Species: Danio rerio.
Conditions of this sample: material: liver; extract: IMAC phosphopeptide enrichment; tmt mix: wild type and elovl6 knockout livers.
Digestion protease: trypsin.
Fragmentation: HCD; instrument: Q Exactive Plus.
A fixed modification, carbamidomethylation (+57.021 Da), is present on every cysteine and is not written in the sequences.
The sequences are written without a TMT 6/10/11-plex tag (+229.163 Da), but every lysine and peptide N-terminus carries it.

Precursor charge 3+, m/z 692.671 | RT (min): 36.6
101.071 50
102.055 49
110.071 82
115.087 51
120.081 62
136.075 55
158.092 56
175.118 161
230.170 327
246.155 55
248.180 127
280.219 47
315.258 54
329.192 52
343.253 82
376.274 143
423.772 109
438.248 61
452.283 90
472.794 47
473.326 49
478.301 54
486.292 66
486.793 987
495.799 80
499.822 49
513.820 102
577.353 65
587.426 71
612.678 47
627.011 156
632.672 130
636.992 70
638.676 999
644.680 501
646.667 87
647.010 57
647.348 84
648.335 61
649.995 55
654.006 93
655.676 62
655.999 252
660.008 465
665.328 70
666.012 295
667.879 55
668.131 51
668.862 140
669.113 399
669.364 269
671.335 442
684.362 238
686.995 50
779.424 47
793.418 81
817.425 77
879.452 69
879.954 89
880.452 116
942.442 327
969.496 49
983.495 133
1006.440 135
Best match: IFSIRGS[+79.9663]PQQMEM[+15.9949]AR (confidence 70%); alternatively IFSIRGS[+79.9663]PQQM[+15.9949]EMAR (confidence 30%)
The doubt is over which residue is modified.
From protein: Far upstream element-binding protein 3 isoform X1 (fubp3, A0AC58JIU8)
Protein positions: 409-423
Protein's organism: Danio rerio
Interpreted peaks for the leading candidate:
b7-98^2: 486.793
parent-98^3: 660.008
parent-64^3: 671.335
b14-18^2: 942.442
intact tag: 230.170
y1: 175.118
y8: 1006.440
b5^2: 423.772
b6^2: 452.283
b1: 343.253
b12-98^2: 793.418
b3: 577.353
immonium F: 120.081
b9^2: 648.335
y1-17: 158.092
y2: 246.155
a1: 315.258
y3-64: 329.192
parent-17^3: 686.995
immonium Q: 101.071
immonium E: 102.055